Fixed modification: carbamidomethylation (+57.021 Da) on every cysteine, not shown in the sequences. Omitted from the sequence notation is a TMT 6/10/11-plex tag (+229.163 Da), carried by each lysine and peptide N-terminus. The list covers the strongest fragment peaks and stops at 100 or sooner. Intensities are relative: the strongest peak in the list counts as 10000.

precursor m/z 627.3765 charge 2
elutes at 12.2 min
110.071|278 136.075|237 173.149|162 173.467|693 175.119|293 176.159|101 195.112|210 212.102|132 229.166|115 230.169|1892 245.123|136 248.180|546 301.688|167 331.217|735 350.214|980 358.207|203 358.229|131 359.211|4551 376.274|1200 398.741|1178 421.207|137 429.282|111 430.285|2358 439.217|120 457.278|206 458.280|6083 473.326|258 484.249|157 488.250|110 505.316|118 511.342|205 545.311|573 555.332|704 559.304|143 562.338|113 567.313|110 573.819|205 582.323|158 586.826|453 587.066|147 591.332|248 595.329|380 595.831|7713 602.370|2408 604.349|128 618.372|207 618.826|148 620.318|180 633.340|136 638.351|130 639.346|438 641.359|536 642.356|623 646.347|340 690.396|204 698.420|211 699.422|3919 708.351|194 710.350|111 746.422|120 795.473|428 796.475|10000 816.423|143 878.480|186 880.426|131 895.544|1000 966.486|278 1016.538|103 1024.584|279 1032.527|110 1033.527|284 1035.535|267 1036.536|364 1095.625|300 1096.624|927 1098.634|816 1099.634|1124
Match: EVPPPEK, 99%
Mods: only the fixed ones | Elemental formula: C52[13C]8H98N10[15N]2O16 | Calculated monoisotopic mass: 1252.7433 Da | Backbone bonds with an ion: 6 of 6 | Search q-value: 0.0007 | Protein: Association with the SNF1 complex (ASC) domain-containing protein (CTHT_0067750, G0SGV9) | Residues: 384-390 | Taxon: Chaetomium thermophilum
Fragment assignments:
ion	m/z
y5	796.48
b2	458.28
b1	359.21
y4	699.42
y3	602.37
a2	430.29
intact tag	230.17
y1	376.27
y5²⁺	398.74
y6	895.54
y4²⁺	350.21
a1	331.22
b3	555.33
internal PP	195.11
precursor-H2O²⁺	618.37
b6	878.48
internal PPPE	421.21
y2	505.32

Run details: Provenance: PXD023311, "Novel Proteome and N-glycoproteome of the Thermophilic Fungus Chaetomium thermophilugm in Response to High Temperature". The sample originates from Thermochaetoides thermophila. The sample: strain: CGMCC 3.17990; material: mycelium; medium: CCM medium; time: 3 days growth; temperature: 30, 50 and 55 °C mixed in one TMT set; fraction: 8. Digest: trypsin. How were the spectra acquired? On Q Exactive Plus, using HCD.